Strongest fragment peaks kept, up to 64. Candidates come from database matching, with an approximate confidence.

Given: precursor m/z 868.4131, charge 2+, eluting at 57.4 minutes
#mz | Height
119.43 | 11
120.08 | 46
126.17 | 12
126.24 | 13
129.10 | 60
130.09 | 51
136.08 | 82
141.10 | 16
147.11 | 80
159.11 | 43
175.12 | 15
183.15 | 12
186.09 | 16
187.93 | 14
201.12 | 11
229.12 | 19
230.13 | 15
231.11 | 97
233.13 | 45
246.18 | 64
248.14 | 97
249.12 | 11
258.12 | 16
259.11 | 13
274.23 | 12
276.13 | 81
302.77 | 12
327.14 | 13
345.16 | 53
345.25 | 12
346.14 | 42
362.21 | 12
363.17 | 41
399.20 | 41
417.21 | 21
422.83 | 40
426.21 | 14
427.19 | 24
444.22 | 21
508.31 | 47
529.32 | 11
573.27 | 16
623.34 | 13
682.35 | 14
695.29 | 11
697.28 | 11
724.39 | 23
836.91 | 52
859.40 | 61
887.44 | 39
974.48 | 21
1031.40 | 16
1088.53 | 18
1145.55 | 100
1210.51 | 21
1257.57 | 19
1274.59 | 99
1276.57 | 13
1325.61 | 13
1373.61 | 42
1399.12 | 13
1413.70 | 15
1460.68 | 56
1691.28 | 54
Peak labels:
147.11	y1
246.18	y2
345.25	y3
508.31	y4
623.34	y5
724.39	y6
887.44	y7
444.22	y7++
974.48	y8
1088.53	y9
1145.55	y10
573.27	y10++
1274.59	y11
1460.68	y13
276.13	b2
363.17	b3
129.10	y1-H2O
130.09	y1-NH3
1257.57	y11-NH3
258.12	b2-H2O
259.11	b2-NH3
345.16	b3-H2O
346.14	b3-NH3
1210.51	b11-H2O
248.14	a2
859.40	precursor-H2O++
201.12	internal-VE-CO
229.12	internal-VE
362.21	internal-YVV
120.08	imm(F)
136.08	imm(Y)
Assignment: QFSVEGNSYTDYVVK
Match confidence: firm
Runners-up: none found
PTMs: none
Theoretical neutral mass: 1734.8101 Da
Mass error: +0.9 ppm
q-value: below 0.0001
Neutral mass: 1734.812 Da
Stretches of unproven order: Q1-F2

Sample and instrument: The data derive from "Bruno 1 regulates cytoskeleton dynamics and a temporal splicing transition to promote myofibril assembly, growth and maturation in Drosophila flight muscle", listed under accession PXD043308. The sample comes from Drosophila melanogaster. Sample details: material: flight muscle. Protease for the digest: trypsin. Acquisition details: instrument Q Exactive HF, fragmentation HCD.